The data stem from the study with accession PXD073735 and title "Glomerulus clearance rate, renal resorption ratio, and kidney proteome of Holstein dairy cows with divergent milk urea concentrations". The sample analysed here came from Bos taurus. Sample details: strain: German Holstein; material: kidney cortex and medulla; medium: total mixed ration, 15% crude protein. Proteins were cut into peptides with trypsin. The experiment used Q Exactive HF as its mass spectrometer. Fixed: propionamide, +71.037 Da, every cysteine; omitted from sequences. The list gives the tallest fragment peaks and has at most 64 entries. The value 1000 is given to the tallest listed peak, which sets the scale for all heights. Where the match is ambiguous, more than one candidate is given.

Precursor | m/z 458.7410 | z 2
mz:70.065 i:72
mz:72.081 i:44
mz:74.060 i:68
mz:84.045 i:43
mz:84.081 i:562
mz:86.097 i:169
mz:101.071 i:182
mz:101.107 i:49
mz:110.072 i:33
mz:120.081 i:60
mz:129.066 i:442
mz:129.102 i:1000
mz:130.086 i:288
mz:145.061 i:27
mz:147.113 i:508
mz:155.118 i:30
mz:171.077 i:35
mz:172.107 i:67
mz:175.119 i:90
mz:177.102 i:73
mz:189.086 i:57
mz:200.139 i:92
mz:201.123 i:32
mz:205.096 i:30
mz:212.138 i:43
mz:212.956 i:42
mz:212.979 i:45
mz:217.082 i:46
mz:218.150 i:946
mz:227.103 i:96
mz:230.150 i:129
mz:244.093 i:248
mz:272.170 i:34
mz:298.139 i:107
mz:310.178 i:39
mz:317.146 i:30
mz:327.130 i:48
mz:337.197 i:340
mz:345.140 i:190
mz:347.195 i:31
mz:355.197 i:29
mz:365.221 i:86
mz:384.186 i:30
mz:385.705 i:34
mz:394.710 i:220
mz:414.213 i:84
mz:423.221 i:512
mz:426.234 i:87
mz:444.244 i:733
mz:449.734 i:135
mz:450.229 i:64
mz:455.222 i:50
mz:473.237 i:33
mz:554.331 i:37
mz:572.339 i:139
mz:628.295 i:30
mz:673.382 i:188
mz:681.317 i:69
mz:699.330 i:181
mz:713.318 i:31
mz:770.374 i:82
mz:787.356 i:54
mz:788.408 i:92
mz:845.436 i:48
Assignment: AGDTKPEAK
Confidence in the match: firm, 99%
Modified residues: none
Formula: C38H65N11O15
Explained intensity: 89%
Bond coverage: 8 of 8
Protein match: NADH dehydrogenase [ubiquinone] iron-sulfur protein 3, mitochondrial (NDUFS3, P23709)
Residues: 258-266
Protein's organism: Bos taurus
Cleavage: one end was not made by the enzyme
Order not shown by the fragments: none
Interpreted peaks: 70.065 [P immonium], 74.060 [T immonium], 84.045 [E-H2O immonium], 84.081 [K-NH3 immonium], 101.071 [a2], 101.107 [K immonium], 129.066 [b2], 129.102 [y1-H2O], 130.086 [y1-NH3], 147.113 [y1], 189.086 [int DT-CO], 200.139 [y2-H2O], 201.123 [y2-NH3], 212.138 [int TK-H2O], 217.082 [int DT], 218.150 [y2], 227.103 [int PE], 230.150 [int TK], 244.093 [b3], 298.139 [int PEA], 317.146 [a4], 327.130 [b4-H2O], 337.197 [y6²⁺], 345.140 [b4], 347.195 [y3], 355.197 [int KPE], 385.705 [y7-H2O²⁺], 394.710 [y7²⁺], 414.213 [y8-H2O²⁺], 423.221 [y8²⁺], 426.234 [y4-H2O], 444.244 [y4], 449.734 [prec-H2O²⁺], 450.229 [prec-NH3²⁺], 455.222 [b5-H2O], 473.237 [b5], 554.331 [y5-H2O], 572.339 [y5], 673.382 [y6], 681.317 [b7-H2O], 699.330 [b7], 770.374 [b8], 788.408 [y7], 845.436 [y8]